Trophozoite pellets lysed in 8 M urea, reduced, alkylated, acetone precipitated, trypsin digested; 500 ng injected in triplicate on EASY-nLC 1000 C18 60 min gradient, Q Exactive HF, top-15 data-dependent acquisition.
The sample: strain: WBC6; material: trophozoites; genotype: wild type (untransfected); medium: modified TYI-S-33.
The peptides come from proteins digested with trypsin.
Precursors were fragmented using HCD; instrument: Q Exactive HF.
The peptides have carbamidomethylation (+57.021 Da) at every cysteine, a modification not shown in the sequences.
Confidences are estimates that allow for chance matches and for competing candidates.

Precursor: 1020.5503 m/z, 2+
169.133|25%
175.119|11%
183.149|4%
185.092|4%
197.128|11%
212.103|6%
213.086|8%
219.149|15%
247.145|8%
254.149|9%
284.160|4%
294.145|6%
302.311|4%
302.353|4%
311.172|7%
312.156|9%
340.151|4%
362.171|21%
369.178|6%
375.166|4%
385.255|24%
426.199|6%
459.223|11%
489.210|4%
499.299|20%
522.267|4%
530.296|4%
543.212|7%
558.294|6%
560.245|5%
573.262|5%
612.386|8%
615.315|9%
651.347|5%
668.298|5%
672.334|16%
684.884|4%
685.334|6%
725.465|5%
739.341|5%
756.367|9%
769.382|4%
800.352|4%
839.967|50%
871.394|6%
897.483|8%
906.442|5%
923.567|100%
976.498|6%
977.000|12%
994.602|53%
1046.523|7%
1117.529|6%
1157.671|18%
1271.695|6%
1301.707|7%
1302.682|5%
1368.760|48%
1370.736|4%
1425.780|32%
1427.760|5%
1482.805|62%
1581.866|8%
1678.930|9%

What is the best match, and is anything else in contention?
FVDPVGGPNYAPTLLNPLR
Chance of being right: 0.99

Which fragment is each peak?
175.119 (y1); 385.255 (y3); 499.299 (y4); 612.386 (y5); 725.465 (y6); 923.567 (y8); 994.602 (y9); 1157.671 (y10); 1271.695 (y11); 1368.760 (y12); 684.884 (y12^2); 1425.780 (y13); 1482.805 (y14); 1581.866 (y15); 1678.930 (y16); 839.967 (y16^2); 897.483 (y17^2); 247.145 (b2); 362.171 (b3); 459.223 (b4); 558.294 (b5); 615.315 (b6); 672.334 (b7); 769.382 (b8); 1117.529 (b11); 219.149 (a2); 530.296 (a5); 169.133 (int(PV-28)); 185.092 (int(DP-28)); 197.128 (int(PV)); 212.103 (int(PN)); 213.086 (int(DP)); 254.149 (int(PVG)); 311.172 (int(PVGG)); 312.156 (int(VDP)); 369.178 (int(DPVG)); 375.166 (int(PNY)); 522.267 (int(PVGGPN))

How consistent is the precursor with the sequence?
Calculated m/z: 1020.5493; error: +1.0 ppm.

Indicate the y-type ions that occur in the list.
y1, y3, y4, y5, y6, y8, y9, y10, y11, y12, y13, y14, y15, y16 and y17.

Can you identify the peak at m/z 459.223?
m/z 459.223 = b4; the first 4 residues (FVDP), charge 1+.

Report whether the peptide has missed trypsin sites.
Zero.